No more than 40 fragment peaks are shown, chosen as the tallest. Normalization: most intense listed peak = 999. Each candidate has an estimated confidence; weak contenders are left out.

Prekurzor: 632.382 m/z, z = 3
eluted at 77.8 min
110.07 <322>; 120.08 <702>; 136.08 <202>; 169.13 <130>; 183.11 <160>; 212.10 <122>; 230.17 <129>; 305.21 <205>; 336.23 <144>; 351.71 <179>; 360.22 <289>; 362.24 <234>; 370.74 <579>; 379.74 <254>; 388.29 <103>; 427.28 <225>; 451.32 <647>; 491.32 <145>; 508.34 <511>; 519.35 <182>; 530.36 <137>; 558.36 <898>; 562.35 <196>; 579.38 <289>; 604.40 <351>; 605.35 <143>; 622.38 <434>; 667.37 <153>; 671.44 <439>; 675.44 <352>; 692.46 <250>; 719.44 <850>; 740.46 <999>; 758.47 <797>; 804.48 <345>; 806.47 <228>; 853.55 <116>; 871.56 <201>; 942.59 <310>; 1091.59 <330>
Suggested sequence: (tmtpro)-GPVLSLAFSPNGK(tmtpro)
ID confidence: very high
Modified residues: a TMTpro tag on the N-terminus and a TMTpro tag on K13
Elemental formula: C75[13C]14H145N17[15N]4O23
Matched intensity: 65%
Bond coverage: 11 of 12
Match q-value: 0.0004
Source protein: TAF5-like RNA polymerase II p300/CBP-associated factor-associated factor 65 kDa subunit 5L (TAF5L, O75529)
Residues: 469-481
Observed mass: 1894.124 Da
Order not fixed by the main ion series: P2-V3
Fragment ions: 120.08 is Imm-F, 212.10 is int(PN), 305.21 is tag ion, 351.71 is y4-NH3++, 360.22 is y4++, 362.24 is b1, 451.32 is y1, 491.32 is y2-NH3, 508.34 is y2, 530.36 is a3, 558.36 is b3, 605.35 is y3-NH3, 622.38 is y3, 671.44 is b4, 719.44 is y4, 740.46 is b5-H2O, 758.47 is b5, 806.47 is y5, 853.55 is b6-H2O, 871.56 is b6, 942.59 is b7
Likely interfering peptide: (tmtpro)-SVLAETEGILQK(tmtpro) (3+), giving 579.38 is y2, 604.40 is b3, 675.44 is b4, 692.46 is y3, 804.48 is b5, 1091.59 is b8

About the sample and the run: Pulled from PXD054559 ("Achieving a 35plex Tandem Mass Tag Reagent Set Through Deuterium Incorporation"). The sample material stems from Homo sapiens. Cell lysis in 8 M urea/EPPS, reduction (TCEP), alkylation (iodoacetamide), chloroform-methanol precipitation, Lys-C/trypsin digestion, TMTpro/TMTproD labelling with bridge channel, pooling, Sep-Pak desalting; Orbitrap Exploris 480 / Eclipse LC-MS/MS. Sample conditions: material: cells. The digestion used trypsin. Frag. method: HCD.